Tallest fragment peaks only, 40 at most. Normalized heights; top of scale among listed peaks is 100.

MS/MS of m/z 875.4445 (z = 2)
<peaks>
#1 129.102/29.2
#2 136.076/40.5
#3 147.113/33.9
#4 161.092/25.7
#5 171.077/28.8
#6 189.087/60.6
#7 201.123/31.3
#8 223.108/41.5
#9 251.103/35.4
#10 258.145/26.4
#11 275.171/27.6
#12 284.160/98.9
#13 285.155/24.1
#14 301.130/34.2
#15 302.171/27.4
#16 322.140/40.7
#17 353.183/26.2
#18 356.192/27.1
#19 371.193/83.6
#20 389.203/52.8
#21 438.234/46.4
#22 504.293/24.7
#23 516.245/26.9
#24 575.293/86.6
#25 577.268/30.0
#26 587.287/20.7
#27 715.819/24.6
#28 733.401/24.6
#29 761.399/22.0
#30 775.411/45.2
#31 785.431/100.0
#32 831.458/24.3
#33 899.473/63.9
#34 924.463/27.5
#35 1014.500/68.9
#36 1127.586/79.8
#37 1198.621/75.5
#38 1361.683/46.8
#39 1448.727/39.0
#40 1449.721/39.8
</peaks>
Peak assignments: 147.113: y1 +K | 275.171: y2 +Q | 438.234: y3 +Y | 575.293: y4 +H | 785.431: y6 +PL | 899.473: y7 +N | 1014.500: y8 +D | 1127.586: y9 +I | 1198.621: y10 +A | 1361.683: y11 +Y | 1448.727: y12 +S | 189.087: b2 +ST | 302.171: b3 +L | 389.203: b4 +S | 129.102: y1-18 | 258.145: y2-17 | 171.077: b2-18 | 284.160: b3-18 | 371.193: b4-18 | 161.092: a2 | 201.123: internal-LS | 223.108: internal-SY-28 | 251.103: internal-SY | 301.130: internal-HY | 322.140: internal-SYA | 136.076: immonium Y | 1449.721: y12 iso1
Best candidate: STLSYAIDNPLHYQK (prob. 99%)
Modifications: none | Molecular formula: C79H120N20O25 | Error: +0.6 ppm | Intensity explained: 80% | Source protein: CCR4-NOT transcription complex subunit 1 (CNOT1, A5YKK6) | Taxon: Homo sapiens | Precursor neutral mass: 1748.874 Da | Order taken from the database: S1-T2, P10-L11

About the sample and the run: The sample was obtained from Homo sapiens. The sample: clinical group: histologically normal; time: adult; material: monocytes; extract: basic reversed-phase peptide fractionation; method: basic reversed-phase fractionation, LTQ Orbitrap Elite; fraction: 15. Fragmentation technique: HCD.